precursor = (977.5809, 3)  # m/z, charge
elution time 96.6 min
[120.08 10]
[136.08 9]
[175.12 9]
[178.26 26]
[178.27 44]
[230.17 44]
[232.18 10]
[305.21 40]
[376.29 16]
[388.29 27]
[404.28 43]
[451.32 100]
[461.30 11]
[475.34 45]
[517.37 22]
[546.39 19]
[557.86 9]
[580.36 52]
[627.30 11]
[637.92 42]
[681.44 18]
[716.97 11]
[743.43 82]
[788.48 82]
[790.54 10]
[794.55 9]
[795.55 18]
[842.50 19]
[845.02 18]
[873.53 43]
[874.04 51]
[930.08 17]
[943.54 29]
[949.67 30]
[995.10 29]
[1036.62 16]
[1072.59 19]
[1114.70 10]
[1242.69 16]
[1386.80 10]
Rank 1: [TMTpro]-VLK[TMTpro]PLDSVDLGLETVYEK[TMTpro], 0.99
PTMs: a TMTpro tag on the N-terminus, a TMTpro tag on K3 and a TMTpro tag on K18
Chemical formula: C116[13C]21H227N23[15N]6O39
Calculated monoisotopic mass: 2929.7198 Da
Intensity explained: 75%
Bonds covered: 14 of 17
Source protein: Mitochondrial ubiquitin ligase activator of NFKB 1 (Mul1, Q8VCM5)
Organism: Mus musculus
Observed mass: 2929.721 Da
Order not fixed by the main ion series: P4-D6, V8-D9
Peak annotations:
- Y immonium, 136.08
- cleaved tag, 305.21
- a_1, 376.29
- b_1, 404.28
- y_1, 451.32
- b_3++, 475.34
- b_2, 517.37
- int. LK[TMTpro], 546.39
- y_2, 580.36
- int. PLDSVD, 627.30
- b_6++, 637.92
- b_7++, 681.44
- y_3, 743.43
- b_9++, 788.48
- y_4, 842.50
- b_10++, 845.02
- b_11++, 873.53
- b_11++ iso1, 874.04
- b_12++, 930.08
- y_5, 943.54
- b_3, 949.67
- b_14-NH3++, 1036.62
- y_6, 1072.59
- y_8, 1242.69

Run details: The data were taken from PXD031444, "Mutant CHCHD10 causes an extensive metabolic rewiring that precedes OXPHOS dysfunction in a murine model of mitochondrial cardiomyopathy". The sample comes from Mus musculus. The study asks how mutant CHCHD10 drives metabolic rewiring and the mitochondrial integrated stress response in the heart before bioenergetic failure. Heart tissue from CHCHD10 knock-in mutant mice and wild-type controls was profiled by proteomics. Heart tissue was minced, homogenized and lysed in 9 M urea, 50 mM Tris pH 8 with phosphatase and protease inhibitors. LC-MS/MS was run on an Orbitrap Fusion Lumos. Sample conditions: material: heart. The proteins were cleaved with trypsin. The fragmentation method was HCD, and the measurements were made on Orbitrap Fusion Lumos.